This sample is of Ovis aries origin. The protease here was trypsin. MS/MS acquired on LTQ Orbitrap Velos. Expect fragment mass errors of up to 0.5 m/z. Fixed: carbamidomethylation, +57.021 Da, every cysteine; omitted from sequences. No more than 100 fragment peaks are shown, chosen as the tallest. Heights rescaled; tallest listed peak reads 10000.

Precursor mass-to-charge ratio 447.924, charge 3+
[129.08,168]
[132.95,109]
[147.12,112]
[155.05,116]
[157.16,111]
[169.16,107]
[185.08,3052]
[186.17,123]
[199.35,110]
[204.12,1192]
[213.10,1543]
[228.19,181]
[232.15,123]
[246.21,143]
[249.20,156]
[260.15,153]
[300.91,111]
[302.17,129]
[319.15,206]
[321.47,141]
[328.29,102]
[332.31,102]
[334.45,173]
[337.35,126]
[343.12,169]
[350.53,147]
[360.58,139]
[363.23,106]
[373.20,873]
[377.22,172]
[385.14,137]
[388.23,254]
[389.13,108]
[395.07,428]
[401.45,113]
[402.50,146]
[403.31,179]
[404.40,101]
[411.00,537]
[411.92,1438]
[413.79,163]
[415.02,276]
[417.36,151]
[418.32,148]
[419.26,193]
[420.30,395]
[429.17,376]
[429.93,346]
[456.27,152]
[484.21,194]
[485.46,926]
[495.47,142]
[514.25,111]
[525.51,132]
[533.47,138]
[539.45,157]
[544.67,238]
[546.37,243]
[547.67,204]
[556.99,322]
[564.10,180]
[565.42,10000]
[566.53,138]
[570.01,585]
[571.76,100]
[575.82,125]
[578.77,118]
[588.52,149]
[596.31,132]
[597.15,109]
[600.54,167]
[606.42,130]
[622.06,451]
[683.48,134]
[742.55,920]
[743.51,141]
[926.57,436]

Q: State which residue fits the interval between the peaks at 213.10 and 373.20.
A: It works out to 160.10, which fits cysteine (C) with carbamidomethylation (residue mass 160.03).

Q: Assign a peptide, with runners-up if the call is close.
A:
#1 VICVQPVVKDGK: 99%

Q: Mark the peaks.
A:
565.42: y10^2
185.08: a2
213.10: b2
204.12: y2
485.46: y9^2
742.55: y7
373.20: b3
570.01: b10^2
622.06: y11^2
429.17: y4-18
415.02: y11^3
546.37: y5
319.15: y3
743.51: y7+i